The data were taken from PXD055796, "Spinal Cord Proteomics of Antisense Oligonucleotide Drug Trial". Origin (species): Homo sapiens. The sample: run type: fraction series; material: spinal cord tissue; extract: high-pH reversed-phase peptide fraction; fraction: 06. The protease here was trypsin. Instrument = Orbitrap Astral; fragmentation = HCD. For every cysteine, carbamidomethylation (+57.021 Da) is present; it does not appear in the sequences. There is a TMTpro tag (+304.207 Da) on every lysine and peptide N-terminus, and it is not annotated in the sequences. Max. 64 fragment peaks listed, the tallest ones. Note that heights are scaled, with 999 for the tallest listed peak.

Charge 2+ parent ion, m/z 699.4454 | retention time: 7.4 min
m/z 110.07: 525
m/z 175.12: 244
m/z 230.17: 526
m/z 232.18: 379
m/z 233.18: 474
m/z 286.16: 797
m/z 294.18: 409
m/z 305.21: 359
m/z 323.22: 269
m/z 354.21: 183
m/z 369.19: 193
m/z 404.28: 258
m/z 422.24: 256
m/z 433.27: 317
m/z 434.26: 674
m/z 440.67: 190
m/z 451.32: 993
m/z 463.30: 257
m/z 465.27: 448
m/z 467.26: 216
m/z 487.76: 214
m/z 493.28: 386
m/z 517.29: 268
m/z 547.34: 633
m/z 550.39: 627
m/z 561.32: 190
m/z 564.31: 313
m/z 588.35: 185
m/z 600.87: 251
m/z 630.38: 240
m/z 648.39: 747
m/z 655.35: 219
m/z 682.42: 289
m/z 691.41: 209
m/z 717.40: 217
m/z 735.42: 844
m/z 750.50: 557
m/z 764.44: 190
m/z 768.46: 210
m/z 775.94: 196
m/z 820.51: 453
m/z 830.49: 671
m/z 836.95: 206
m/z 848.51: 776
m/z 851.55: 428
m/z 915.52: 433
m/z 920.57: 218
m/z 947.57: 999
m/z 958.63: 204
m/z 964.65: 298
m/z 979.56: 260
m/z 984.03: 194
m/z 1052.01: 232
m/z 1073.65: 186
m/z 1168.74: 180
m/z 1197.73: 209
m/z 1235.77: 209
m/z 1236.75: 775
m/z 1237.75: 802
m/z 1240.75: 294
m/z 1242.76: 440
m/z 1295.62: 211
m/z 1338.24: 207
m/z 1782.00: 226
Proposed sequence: ELTSLVK [0.99]
Modifications: only the fixed ones
Chemical formula: C51[13C]14H114N10[15N]4O18
Calculated mass: 1396.8787 Da
Error: -1.7 ppm
Cleavages seen: 6 of 6
Protein: Histone deacetylase complex subunit SAP18 (SAP18, O00422)
Observed mass: 1396.876 Da
Annotated peaks: 305.21 intact tag; 434.26 b(1); 451.32 y(1); 547.34 b(2); 550.39 y(2); 630.38 b(3)-H2O; 648.39 b(3); 717.40 b(4)-H2O; 735.42 b(4); 750.50 y(4); 820.51 a(5); 830.49 b(5)-H2O; 848.51 b(5); 851.55 y(5); 947.57 b(6)